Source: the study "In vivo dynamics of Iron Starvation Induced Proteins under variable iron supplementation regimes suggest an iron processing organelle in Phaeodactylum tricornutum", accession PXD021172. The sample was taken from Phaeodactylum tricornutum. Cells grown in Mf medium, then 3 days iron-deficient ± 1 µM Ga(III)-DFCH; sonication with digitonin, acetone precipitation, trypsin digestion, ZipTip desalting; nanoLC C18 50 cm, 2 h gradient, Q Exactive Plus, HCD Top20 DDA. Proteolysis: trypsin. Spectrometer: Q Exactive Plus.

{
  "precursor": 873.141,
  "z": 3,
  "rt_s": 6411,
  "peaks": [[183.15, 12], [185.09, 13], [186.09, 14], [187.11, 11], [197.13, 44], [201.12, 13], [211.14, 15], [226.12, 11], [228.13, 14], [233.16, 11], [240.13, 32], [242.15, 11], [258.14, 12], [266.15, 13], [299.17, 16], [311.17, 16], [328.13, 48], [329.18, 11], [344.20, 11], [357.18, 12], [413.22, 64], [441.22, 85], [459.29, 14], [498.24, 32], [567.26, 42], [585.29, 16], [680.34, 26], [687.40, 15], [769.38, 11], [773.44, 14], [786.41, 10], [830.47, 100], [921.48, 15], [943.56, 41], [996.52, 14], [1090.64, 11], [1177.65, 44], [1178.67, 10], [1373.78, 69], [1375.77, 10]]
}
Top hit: C[Pyro-carbamidomethyl]LAIGSLANLTFPVSFLGSNLNVVK - medium, 70%
Neutral mass: 2616.401 Da
Identified fragments: 186.09 -> int AN, 187.11 -> int VS, 197.13 -> int PV, 201.12 -> int SL, 228.13 -> int NL, 240.13 -> int IGS-18, 242.15 -> int AIG, 258.14 -> int IGS, 299.17 -> int LAN, 311.17 -> int NLT-18, 328.13 -> b3, 329.18 -> int NLT, 344.20 -> int FPV, 413.22 -> a4, 441.22 -> b4, 459.29 -> y4, 498.24 -> b5, 567.26 -> b6-18, 680.34 -> b7-18, 687.40 -> y13^2, 769.38 -> b8, 773.44 -> y7, 830.47 -> y8, 943.56 -> y9, 996.52 -> b10, 1090.64 -> y10, 1177.65 -> y11, 1373.78 -> y13